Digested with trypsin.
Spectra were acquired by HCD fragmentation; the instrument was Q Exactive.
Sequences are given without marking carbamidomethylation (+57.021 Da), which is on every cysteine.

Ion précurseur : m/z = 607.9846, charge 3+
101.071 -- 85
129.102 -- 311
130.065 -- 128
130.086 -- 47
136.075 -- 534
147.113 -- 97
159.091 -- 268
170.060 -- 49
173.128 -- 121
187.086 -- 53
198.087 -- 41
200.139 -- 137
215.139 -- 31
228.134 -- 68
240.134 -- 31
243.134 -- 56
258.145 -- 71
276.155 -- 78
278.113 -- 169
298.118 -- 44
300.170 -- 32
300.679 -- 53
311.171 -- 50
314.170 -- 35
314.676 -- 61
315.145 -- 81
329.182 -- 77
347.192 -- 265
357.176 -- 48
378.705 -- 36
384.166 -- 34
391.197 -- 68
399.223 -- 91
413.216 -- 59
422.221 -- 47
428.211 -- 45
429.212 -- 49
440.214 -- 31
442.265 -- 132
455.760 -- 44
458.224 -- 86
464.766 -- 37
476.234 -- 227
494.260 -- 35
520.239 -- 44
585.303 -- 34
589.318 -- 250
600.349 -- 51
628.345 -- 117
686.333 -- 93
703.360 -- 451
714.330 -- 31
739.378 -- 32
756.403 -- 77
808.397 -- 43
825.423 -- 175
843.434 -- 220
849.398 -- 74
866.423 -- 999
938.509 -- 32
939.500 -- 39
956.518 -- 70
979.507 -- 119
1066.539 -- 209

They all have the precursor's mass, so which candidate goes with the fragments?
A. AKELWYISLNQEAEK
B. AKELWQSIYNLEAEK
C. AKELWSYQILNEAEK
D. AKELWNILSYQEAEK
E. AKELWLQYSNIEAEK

B fits best. Tally of matched b and y ions: 9 for A, 19 for B, 10 for C, 9 for D and 11 for E.

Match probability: 99%
Fragment matches: Imm-Q (101.071), y1-H2O (129.102), y1-NH3 (130.086), Imm-Y (136.075), y1 (147.113), Imm-W (159.091), b2 (200.139), int(EL-CO) (215.139), int(NL) (228.134), int(EL) (243.134), y2-H2O (258.145), y2 (276.155), int(YN) (278.113), int(LW) (300.170), b3-H2O (311.171), int(LEA) (314.170), b5++ (314.676), int(WQ) (315.145), b3 (329.182), y3 (347.192), int(NLE) (357.176), b6++ (378.705), int(IYN) (391.197), b7-H2O++ (413.216), b7++ (422.221), int(NLEA) (428.211), int(ELW) (429.212), b4 (442.265), y4-H2O (458.224), y4 (476.234), int(YNLE) (520.239), y5 (589.318), a5 (600.349), b5 (628.345), y6-NH3 (686.333), y6 (703.360), b6-NH3 (739.378), b6 (756.403), b7-H2O (825.423), b7 (843.434), y7-NH3 (849.398), y7 (866.423), b8-H2O (938.509), b8-NH3 (939.500), b8 (956.518), y8 (979.507), y9 (1066.539)